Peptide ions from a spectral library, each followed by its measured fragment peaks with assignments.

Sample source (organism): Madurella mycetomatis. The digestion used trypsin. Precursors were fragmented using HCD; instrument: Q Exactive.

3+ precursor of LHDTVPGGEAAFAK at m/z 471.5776
• 141.10	119
• 147.08	108
• 147.11	582 y1
• 155.08	416
• 166.06	230
• 169.10	122
• 173.09	489
• 173.13	100
• 175.12	338
• 183.11	140 y3++
• 185.16	134
• 187.07	186
• 191.12	349
• 199.11	109
• 200.14	239 y2-H2O
• 201.09	268
• 201.12	176 y2-NH3
• 209.14	304
• 212.10	151 int. PGG
• 213.16	226
• 217.13	149
• 218.15	480 y2
• 219.11	202
• 223.16	196 a2
• 226.12	101
• 226.16	145
• 227.10	109
• 228.13	149
• 233.62	119
• 234.12	438
• 237.13	170
• 242.19	155
• 244.09	136 int. GGE
• 244.17	320
• 245.13	94
• 246.16	115
• 251.15	999 b2
• 253.09	446
• 258.11	176 int. GEA
• 260.20	353
• 283.14	117
• 290.15	187 int. AAF
• 298.14	163
• 313.15	124
• 315.13	148 int. GGEA
• 318.12	115
• 336.13	232 int. HDT-H2O
• 341.14	360 int. PGGE
• 348.17	99 b3-H2O
• 354.14	147 int. HDT
• 365.22	408 y3
• 366.18	471 b3
• 374.25	212
• 375.20	135
• 382.13	223
• 386.17	121
• 412.18	143 int. PGGEA
• 415.71	134 y9-NH3++
• 417.18	132
• 423.20	131
• 430.23	106
• 435.20	122
• 436.26	227 y4
• 445.21	109
• 449.21	528 b4-H2O
• 453.21	96 int. HDTV
• 467.23	417 b4
• 483.22	194 int. PGGEAA
• 488.21	98
• 501.27	120
• 503.30	248
• 507.29	247 y5
• 508.29	111
• 511.25	111
• 529.26	101
• 538.30	175 a5
• 548.28	241 b5-H2O
• 566.30	254 b5
• 567.29	129
• 587.36	119
• 601.29	371
• 632.33	239
• 659.38	116
• 688.32	109
• 693.36	191 y7
• 702.31	97
• 711.37	104
• 712.35	102
• 723.33	161
• 729.39	649
• 750.38	552 y8
• 756.39	143
• 794.36	146
• 806.45	97
• 816.42	336
• 830.40	450 y9-NH3
• 903.51	117
• 904.51	192
• 905.51	196
• 943.49	116
Estimated confidence: 0.99

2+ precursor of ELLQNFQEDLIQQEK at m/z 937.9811
• 159.09	97
• 175.12	134
• 181.06	101
• 197.13	287
• 201.12	123
• 212.10	134
• 215.14	999 a2
• 216.10	115
• 225.12	189 b2-H2O
• 240.10	120 int. QE-H2O
• 242.15	549 int. LQ
• 243.11	298 int. QN
• 243.13	731 b2
• 245.50	155
• 257.12	145 int. QQ
• 258.11	167 int. QE
• 258.14	203 y2-H2O
• 276.13	166
• 287.73	117
• 338.21	221 b3-H2O
• 339.16	172
• 373.15	208
• 386.20	343 y3-H2O
• 387.19	399 y3-NH3
• 404.22	353 y3
• 458.23	150
• 469.19	162
• 486.22	204 int. QEDL
• 497.24	201
• 514.26	373 y4-H2O
• 515.25	783 y4-NH3
• 532.27	499 y4
• 560.36	170
• 612.19	147
• 645.35	336 y5
• 652.29	161
• 727.38	162 b6-H2O
• 758.44	406 y6
• 873.47	232 y7
• 906.99	276
• 985.49	259 y8-NH3
• 994.46	248
• 1002.53	295 y8
• 1107.54	219
• 1113.54	433 y9-NH3
• 1130.57	169 y9
• 1196.52	203
• 1245.64	236
• 1309.60	200
• 1649.48	193
Estimated confidence: 0.99

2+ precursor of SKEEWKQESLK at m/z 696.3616
• 147.11	774 y1
• 158.96	231
• 159.09	543 imm. W
• 171.11	191
• 173.13	147
• 187.09	78
• 195.11	289
• 198.12	300 b2-H2O
• 199.11	193 b2-NH3
• 205.10	109
• 213.12	114
• 216.13	999 b2
• 222.12	133
• 223.11	86
• 231.10	78 int. EE-CO
• 240.13	284
• 241.08	149 int. EE-H2O
• 257.11	83
• 258.11	221 int. QE
• 259.09	299 int. EE
• 260.20	306 y2
• 268.13	154
• 281.16	80
• 286.14	450
• 298.15	249
• 309.15	106
• 315.18	277 int. WK
• 327.13	243 int. QES-H2O
• 327.17	500 b3-H2O
• 345.14	94 int. QES
• 345.18	662 b3
• 347.23	578 y3
• 351.17	98
• 369.18	113
• 414.20	76
• 415.18	252
• 427.16	113 int. EEW-H2O
• 438.19	102
• 440.21	174
• 443.24	200 int. WKQ
• 445.17	160 int. EEW
• 455.22	144
• 456.21	195 b4-H2O
• 458.26	199 y4-H2O
• 474.22	307 b4
• 476.27	411 y4
• 554.27	130
• 555.26	117
• 568.31	177
• 569.30	180
• 572.28	155 int. EWKQ
• 573.27	144
• 579.79	94 y9-H2O++
• 580.29	138
• 586.32	583 y5-H2O
• 587.31	586 y5-NH3
• 588.80	147 y9++
• 604.33	782 y5
• 609.31	117
• 614.30	133
• 624.34	184
• 632.31	278 a5
• 642.29	116 b5-H2O
• 653.35	80
• 660.30	233 b5
• 665.30	121
• 677.33	104
• 683.31	302
• 684.31	219
• 687.35	107 precursor-H2O++
• 701.32	263
• 732.42	843 y6
• 756.38	94
• 772.39	88
• 788.39	139 b6
• 812.35	95
• 830.38	142
• 856.46	77
• 872.40	91
• 883.42	111
• 898.44	136 b7-H2O
• 899.42	148 b7-NH3
• 901.50	92
• 902.46	77
• 916.45	104 b7
• 917.42	157
• 918.51	849 y7
• 950.48	139
• 1012.50	90
• 1029.53	136 y8-H2O
• 1030.50	194
• 1045.50	106 b8
• 1047.55	647 y8
• 1048.54	378
• 1083.97	81
• 1102.10	79
• 1158.58	221 y9-H2O
• 1159.58	251
• 1160.56	99
• 1176.59	810 y9
Estimated confidence: 0.99

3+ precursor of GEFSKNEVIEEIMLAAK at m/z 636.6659
• 141.07	303
• 143.12	103
• 147.10	78
• 147.11	790 y1
• 150.90	72
• 159.08	409 a2
• 159.09	95
• 166.09	130
• 169.13	197
• 173.13	133
• 175.12	139
• 183.15	104
• 185.13	85
• 185.17	89
• 185.33	91
• 187.07	409 b2
• 197.13	250
• 198.12	108
• 199.18	187
• 200.14	150 y2-H2O
• 201.12	191 y2-NH3
• 203.12	90
• 207.11	125
• 211.15	102
• 213.12	154
• 215.14	479
• 216.10	98
• 216.14	203
• 217.14	257
• 218.15	473 y2
• 231.10	141
• 235.11	244
• 240.99	90
• 241.08	111
• 243.06	88
• 243.13	584
• 244.09	224
• 245.13	309
• 249.12	110
• 251.12	127
• 256.16	108 int. LAA
• 259.09	316
• 260.17	107
• 260.20	508
• 263.10	838
• 272.16	115 y3-NH3
• 282.86	109
• 289.19	561 y3
• 292.21	94
• 316.17	253 int. MLA
• 318.18	367
• 326.17	112
• 330.18	127 int. SKN
• 334.14	186 b3
• 343.16	257 int. NEV
• 354.17	351 int. IEE-H2O
• 356.16	223 int. EIM-H2O
• 358.22	176 int. IML
• 362.17	117
• 372.18	599 int. IEE
• 373.28	312
• 374.17	244 int. EIM
• 374.28	312
• 376.19	999
• 402.27	494 y4
• 459.22	133 int. SKNE
• 485.20	135
• 503.22	187 int. EEIM
• 505.19	159
• 533.31	410 y5
• 623.30	193
• 627.77	129
• 645.31	192
• 646.29	141
• 646.40	339 y6
• 663.31	135 b6
• 669.34	127
• 717.32	158
• 718.31	169
• 774.33	207 b7-H2O
• 775.44	343 y7
• 792.35	716 b7
• 864.45	179
• 887.46	174
• 891.42	533 b8
• 904.48	483 y8
• 906.49	197
• 1018.57	181
• 1610.67	193
Estimated confidence: 0.99

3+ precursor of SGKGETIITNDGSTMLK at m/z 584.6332
• 142.12	78
• 147.08	77
• 147.11	367 y1
• 171.08	80
• 173.13	67
• 175.12	166
• 178.13	157
• 186.12	206 int. GK
• 187.07	88 int. GE
• 187.11	336
• 187.14	913 int. TI-CO
• 197.13	75 int. TI-H2O
• 197.17	79
• 199.14	71
• 201.12	65
• 204.13	151
• 209.10	82
• 215.14	313 int. TI
• 216.10	122 int. TN
• 217.14	83
• 223.16	519
• 228.10	112
• 230.08	65 int. ND
• 240.13	98
• 244.13	143
• 251.15	152
• 255.14	88 b3-H2O
• 260.20	356 y2
• 270.11	119 int. GET-H2O
• 273.16	115 b3
• 274.19	134
• 282.18	208
• 287.10	84 int. NDG
• 288.12	111 int. GET
• 300.19	108
• 312.17	89 b4-H2O
• 313.11	63 int. TND-H2O
• 317.22	93
• 323.18	84
• 325.11	124
• 326.17	68
• 330.18	120 b4
• 331.13	106 int. TND
• 343.12	151
• 346.22	101
• 356.19	78
• 369.23	69
• 371.12	81
• 383.19	136
• 386.24	117
• 391.24	201 y3
• 401.20	97 int. GETI
• 440.14	107
• 441.21	76 b5-H2O
• 454.30	81
• 459.22	381 b5
• 474.16	66
• 492.28	203 y4
• 523.18	111
• 524.18	68
• 524.25	79
• 525.23	66
• 529.30	89
• 542.26	378 b6-H2O
• 554.30	64
• 560.27	647 b6
• 569.34	109
• 572.30	85
• 573.34	208
• 579.31	127 y5
• 618.33	77 y6-H2O
• 627.35	88
• 629.33	84
• 636.34	486 y6
• 638.33	78 y12-H2O++
• 645.36	193
• 646.36	64
• 655.34	399 b7-H2O
• 668.41	65
• 673.35	999 b7
• 688.36	119
• 733.36	82 y7-H2O
• 751.36	353 y7
• 761.36	77
• 768.42	119 b8-H2O
• 786.44	135 b8
• 803.39	74 b16++
• 804.39	82
• 848.39	171 y8-NH3
• 865.40	351 y8
• 882.52	76
• 910.52	64
• 916.48	385
• 948.44	71 y9-H2O
• 949.44	154 y9-NH3
• 953.56	172
• 954.55	65
• 966.46	394 y9
• 981.56	94
• 1029.56	132
Estimated confidence: 0.99

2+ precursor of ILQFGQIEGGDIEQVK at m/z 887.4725
• 147.11	303 y1
• 154.94	92
• 157.10	106
• 159.09	101
• 159.11	445
• 159.15	87
• 169.13	98
• 175.12	336
• 179.05	105
• 186.09	512
• 187.11	271
• 197.13	334
• 199.18	999 a2
• 201.12	185
• 205.10	166
• 206.37	131
• 217.08	160
• 225.12	160
• 227.18	727 b2
• 229.12	174
• 230.13	192
• 231.11	243
• 242.15	541
• 243.13	241
• 246.18	195 y2
• 248.14	420
• 254.15	221
• 258.11	185
• 259.11	254
• 260.06	108
• 276.14	282
• 294.93	113
• 300.15	137 int. IEG
• 310.21	162
• 315.17	223
• 333.16	879 int. QFG
• 341.11	166
• 343.16	214 int. GGDI
• 355.23	614 b3
• 357.18	178 int. EQV
• 357.21	356 y3-NH3
• 359.12	235 int. EGGD
• 371.20	212 int. QIE
• 374.24	291 y3
• 386.20	158
• 401.22	243
• 418.25	188
• 443.20	276
• 444.19	490
• 446.24	235 int. LQFG
• 454.20	447
• 461.22	180 int. QFGQ
• 472.20	172
• 485.27	165 b4-NH3
• 503.28	384 y4
• 510.24	173
• 557.28	362
• 575.28	178
• 583.24	236
• 601.26	212
• 616.37	621 y5
• 646.35	255
• 657.28	158
• 717.39	269
• 728.33	202
• 729.30	183
• 731.39	208 y6
• 804.36	228
• 845.43	954 y8
• 848.42	346
• 914.41	202
• 956.46	428 y9-H2O
• 974.48	880 y9
• 1052.52	301
• 1087.56	531 y10
• 1139.56	399
• 1272.64	732 y12
• 1419.70	259 y13
Estimated confidence: 0.99